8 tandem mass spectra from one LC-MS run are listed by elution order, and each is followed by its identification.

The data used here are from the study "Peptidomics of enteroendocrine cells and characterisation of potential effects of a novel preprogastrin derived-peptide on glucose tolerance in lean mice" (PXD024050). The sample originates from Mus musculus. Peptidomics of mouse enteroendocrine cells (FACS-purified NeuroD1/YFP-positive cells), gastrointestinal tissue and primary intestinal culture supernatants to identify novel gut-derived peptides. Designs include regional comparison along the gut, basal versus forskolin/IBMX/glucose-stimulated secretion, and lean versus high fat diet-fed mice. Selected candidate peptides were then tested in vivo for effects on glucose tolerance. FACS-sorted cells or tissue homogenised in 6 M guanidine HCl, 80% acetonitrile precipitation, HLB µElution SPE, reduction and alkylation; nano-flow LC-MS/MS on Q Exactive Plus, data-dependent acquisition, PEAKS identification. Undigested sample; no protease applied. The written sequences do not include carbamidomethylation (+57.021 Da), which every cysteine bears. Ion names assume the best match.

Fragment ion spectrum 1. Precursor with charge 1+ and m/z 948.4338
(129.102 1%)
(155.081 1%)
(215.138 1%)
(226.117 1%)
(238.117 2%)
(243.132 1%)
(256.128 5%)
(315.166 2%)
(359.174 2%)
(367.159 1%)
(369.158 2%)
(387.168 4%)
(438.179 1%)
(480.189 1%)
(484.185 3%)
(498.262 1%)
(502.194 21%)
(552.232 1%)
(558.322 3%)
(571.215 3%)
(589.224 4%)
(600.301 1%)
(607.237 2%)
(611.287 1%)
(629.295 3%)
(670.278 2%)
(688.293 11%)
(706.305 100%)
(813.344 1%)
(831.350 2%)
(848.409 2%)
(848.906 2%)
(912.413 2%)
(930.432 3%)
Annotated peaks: y7 706.305; internal-PGTMD 502.194; y7-18 688.293; internal-PGT 256.128; internal-PGTM 387.168; internal-PGTMDS 589.224; parent-18 930.432; b6 629.295; internal-PGT-18 238.117; b8 831.350; b2 243.132; b6-18 611.287; y5 552.232; b8-18 813.344; b5 498.262; internal-PG 155.081; a2 215.138
Rank 1: LEPGTMDSV
Confidence: fairly confident
Modifications: none
Chemical formula: C39H65N9O16S

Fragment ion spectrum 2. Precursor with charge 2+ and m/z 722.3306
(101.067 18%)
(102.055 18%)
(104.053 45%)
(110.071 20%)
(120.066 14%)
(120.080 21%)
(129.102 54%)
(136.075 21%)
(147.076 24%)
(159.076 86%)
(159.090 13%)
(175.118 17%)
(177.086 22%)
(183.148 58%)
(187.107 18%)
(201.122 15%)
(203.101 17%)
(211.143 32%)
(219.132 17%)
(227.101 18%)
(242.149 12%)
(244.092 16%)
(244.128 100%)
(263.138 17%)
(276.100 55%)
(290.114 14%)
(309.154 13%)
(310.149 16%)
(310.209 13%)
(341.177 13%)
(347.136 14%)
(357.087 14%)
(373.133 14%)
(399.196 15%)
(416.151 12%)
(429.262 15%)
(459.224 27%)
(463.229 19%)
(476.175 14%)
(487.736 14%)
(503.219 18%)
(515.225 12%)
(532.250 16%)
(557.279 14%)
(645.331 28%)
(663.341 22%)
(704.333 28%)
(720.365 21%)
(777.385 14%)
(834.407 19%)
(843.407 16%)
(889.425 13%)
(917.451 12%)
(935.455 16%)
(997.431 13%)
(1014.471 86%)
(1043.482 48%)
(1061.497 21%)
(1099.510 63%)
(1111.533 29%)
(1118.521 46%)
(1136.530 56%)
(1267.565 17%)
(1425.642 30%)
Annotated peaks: y2-18 159.076; b13 1136.530; internal-SGM 276.100; b13-18 1118.521; imm M 104.053; b6-18 645.331; b10-18^2 459.224; b6 663.341; y2 177.086; b12-18 1061.497; b7 720.365; imm H 110.071; b4 463.229; b9 834.407; y1-18 102.055; b14 1267.565; b10 935.455; b5-18 532.250; y1 120.066; b8 777.385; y3-18 290.114; b11-18^2 487.736; y4-18 347.136; b10-18 917.451
Rank 1: (pyro)-QLTHSLGGGTGSGMGT
Confidence: confident
Modifications: cyclisation to pyroglutamate on the N-terminus
Chemical formula: C58H94N18O23S

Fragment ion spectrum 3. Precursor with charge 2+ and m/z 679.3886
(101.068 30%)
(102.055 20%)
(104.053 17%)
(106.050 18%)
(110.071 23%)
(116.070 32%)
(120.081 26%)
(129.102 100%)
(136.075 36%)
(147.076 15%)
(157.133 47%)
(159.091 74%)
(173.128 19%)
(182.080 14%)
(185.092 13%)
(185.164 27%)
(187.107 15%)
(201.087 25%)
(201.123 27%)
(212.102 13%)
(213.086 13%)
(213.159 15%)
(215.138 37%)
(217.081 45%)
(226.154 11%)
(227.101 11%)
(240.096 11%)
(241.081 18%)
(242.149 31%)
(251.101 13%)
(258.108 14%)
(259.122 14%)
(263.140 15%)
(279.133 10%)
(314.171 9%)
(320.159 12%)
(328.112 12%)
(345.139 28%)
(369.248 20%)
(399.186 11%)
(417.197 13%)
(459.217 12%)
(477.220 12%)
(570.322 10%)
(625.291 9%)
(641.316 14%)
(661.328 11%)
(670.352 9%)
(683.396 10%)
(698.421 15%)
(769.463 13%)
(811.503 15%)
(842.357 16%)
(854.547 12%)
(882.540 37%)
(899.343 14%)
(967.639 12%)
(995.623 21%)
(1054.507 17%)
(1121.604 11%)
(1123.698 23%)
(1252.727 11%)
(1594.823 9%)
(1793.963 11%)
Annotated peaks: a2 157.133; y2-18 217.081; b8 882.540; y3-18 345.139; b10 1123.698; b9 995.623; imm E 102.055; y1 106.050; b7 769.463; a8 854.547; b11 1252.727
Rank 1: AIKKQAEILQES
Confidence: fairly confident
Modifications: none
Chemical formula: C59H104N16O20

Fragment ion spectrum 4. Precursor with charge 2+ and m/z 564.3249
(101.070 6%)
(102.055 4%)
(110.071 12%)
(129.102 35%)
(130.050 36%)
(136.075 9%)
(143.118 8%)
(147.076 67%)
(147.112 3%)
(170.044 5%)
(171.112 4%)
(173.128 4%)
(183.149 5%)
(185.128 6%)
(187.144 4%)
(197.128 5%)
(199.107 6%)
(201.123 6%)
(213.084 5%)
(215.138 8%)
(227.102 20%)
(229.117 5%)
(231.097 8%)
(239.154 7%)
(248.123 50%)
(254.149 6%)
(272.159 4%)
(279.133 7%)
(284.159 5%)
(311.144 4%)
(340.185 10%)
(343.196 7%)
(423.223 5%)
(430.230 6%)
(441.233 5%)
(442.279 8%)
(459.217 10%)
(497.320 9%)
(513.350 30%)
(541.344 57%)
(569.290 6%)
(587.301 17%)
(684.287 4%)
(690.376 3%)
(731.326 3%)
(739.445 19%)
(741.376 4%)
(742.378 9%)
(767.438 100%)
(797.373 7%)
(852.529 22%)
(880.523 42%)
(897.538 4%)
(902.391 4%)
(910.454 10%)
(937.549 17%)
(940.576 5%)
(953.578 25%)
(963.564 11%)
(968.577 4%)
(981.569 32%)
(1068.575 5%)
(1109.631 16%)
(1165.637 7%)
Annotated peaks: b7 767.438; y1 147.076; b5 541.344; y2 248.123; b8 880.523; y1-17 130.050; b9 981.569; a5 513.350; a9 953.578; a8 852.529; internal-PE 227.102; a7 739.445; y5 587.301; b9-18 963.564; internal-PEL 340.185; internal-LT 215.138; y2-17 231.097; b4 442.279; y3-18 343.196; internal-PE-28 199.107; y5-18 569.290; internal-AL 185.128; internal-TV 201.123; imm Q 101.070; internal-VP 197.128; internal-PELT 441.233; imm E 102.055; internal-TV-28 173.128; internal-LT-28 187.144
Rank 1: RALTVPELTQ
Confidence: fairly confident
Modifications: none
Chemical formula: C49H86N14O16

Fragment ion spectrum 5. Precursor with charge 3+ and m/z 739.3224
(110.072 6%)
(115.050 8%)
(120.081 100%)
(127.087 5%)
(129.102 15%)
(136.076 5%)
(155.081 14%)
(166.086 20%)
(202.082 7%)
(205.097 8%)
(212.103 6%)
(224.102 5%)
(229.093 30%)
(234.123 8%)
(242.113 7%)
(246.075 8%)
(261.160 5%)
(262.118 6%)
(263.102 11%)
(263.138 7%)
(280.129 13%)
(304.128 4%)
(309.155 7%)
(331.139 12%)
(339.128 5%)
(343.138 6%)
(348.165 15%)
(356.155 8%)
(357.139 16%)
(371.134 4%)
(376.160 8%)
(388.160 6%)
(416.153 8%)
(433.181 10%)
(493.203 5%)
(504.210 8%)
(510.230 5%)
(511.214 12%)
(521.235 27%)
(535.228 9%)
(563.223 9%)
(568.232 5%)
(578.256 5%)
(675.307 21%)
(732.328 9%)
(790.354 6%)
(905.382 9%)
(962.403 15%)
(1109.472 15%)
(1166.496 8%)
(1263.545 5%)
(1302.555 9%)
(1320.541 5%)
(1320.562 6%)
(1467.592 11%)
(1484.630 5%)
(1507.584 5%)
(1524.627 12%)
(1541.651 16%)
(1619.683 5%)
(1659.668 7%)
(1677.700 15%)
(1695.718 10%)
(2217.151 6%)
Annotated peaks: imm F 120.081; b3 229.093; y5 521.235; y7 675.307; y1 166.086; b17 1541.651; a4 348.165; b19-18 1677.700; b12 1109.472; internal-GP 155.081; y2 280.129; b17-17 1524.627; y2-17 263.102; b16-17 1467.592; b19 1695.718; b5 433.181; y8 732.328; b6-17 563.223; b4 376.160; internal-PGSN 356.155; y5-17 504.210; b13 1166.496; b2 115.050; b5-17 416.153; internal-FG 205.097; internal-GPGP 309.155; internal-PGS 242.113; internal-SN 202.082; y17^2 790.354; y2-18 262.118; internal-GPG 212.103; internal-PGPGSN 510.230; internal-PGS-18 224.102; y6 578.256; b15-17 1320.541; y18-17 1619.683; b16 1484.630; internal-GP-28 127.087
Rank 1: GGNFGFGDSRGGGGNFGPGPGSNF
Confidence: confident
Modifications: none
Chemical formula: C96H130N30O32

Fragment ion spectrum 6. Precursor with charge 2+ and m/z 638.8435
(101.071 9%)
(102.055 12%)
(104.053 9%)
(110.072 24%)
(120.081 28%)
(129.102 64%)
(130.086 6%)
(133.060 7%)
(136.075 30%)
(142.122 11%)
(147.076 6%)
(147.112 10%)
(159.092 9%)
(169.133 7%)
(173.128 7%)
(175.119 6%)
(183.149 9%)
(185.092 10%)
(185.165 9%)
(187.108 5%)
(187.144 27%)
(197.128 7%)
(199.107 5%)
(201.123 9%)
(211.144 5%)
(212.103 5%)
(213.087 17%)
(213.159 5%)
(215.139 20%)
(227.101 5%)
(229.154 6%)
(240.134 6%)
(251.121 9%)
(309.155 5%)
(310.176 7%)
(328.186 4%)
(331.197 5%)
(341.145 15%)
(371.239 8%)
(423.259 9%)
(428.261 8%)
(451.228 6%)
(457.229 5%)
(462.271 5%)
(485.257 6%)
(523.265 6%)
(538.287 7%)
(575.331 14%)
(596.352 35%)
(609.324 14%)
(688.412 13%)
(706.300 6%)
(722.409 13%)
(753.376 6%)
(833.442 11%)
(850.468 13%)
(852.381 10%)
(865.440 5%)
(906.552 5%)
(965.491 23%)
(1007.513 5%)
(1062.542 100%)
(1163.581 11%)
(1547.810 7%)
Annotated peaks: y9 1062.542; y1-18 129.102; imm Y 136.075; a2 187.144; y8 965.491; b2 215.139; internal-PDQ 341.145; y5 609.324; y7 850.468; y6 722.409; y7-17 833.442; y1 147.112; imm Q 101.071; y3 423.259; y4 538.287; b2-18 197.128; y2 310.176; y1-17 130.086; y9-17^2 523.265
Rank 1: ITPDQLADLYK
Confidence: confident
Modifications: none
Chemical formula: C58H93N13O19

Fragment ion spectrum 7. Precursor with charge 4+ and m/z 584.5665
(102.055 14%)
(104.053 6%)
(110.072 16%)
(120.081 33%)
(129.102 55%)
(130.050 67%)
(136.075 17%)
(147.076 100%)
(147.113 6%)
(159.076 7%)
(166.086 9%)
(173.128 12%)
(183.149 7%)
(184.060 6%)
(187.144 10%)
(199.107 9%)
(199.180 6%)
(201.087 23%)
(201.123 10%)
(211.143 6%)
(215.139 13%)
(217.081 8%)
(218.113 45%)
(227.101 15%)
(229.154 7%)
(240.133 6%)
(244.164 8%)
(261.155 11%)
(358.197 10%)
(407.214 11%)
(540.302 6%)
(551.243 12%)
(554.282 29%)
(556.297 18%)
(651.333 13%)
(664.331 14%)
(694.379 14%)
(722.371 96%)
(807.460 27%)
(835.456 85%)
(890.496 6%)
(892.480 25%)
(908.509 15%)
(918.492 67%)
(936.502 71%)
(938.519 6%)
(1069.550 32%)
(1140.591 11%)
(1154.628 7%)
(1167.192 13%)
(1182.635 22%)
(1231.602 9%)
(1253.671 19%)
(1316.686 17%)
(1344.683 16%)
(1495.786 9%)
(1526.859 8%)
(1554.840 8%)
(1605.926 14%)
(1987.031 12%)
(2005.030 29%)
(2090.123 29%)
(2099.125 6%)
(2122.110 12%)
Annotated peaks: y1 147.076; b6 722.371; b7 835.456; b8 936.502; b8-18 918.492; y1-17 130.050; y2 218.113; imm F 120.081; b17 2005.030; b4 554.282; a7 807.460; y2-17 201.087; imm H 110.072; internal-PE 227.101; a8 908.509; a6 694.379; imm E 102.055; internal-LT 215.139; b5 651.333; b17-18 1987.031; internal-LS-28 173.128; b3 407.214; internal-LT-28 187.144; internal-LS 201.123; internal-TP 199.107; internal-SE 217.081
Rank 1: (ac)-AHRFPALTPEQKKELSEIAQ
Confidence: confident
Modifications: acetylation on the N-terminus
Chemical formula: C104H167N29O32

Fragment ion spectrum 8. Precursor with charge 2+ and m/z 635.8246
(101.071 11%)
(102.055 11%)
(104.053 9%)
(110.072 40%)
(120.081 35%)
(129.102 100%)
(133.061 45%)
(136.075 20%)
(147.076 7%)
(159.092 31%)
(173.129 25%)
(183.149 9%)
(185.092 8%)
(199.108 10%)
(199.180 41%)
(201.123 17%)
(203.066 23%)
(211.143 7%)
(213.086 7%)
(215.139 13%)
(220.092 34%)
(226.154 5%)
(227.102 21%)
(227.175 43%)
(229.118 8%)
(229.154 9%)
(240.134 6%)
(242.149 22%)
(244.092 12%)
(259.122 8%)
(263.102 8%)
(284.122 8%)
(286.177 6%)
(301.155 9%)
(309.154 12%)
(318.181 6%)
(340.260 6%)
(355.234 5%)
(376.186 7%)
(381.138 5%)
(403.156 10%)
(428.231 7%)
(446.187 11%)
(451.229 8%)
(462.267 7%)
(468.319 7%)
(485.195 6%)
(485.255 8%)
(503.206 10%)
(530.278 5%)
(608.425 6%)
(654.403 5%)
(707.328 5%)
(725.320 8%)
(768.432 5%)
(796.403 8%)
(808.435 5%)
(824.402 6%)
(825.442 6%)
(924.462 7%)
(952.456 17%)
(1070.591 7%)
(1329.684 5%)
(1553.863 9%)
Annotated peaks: y1 133.061; b2 227.175; a2 199.180; y2 220.092; imm W 159.092; y2-17 203.066; y4 446.187; imm Q 101.071; imm E 102.055; y5 503.206; internal-GPE 284.122; b4 468.319; internal-IQW 428.231; b3 340.260; y5-18 485.195; internal-IIQ 355.234; b5 654.403; b7-17 808.435; b6 768.432
Rank 1: LIIQWNGPESN
Confidence: confident
Modifications: none
Chemical formula: C57H87N15O18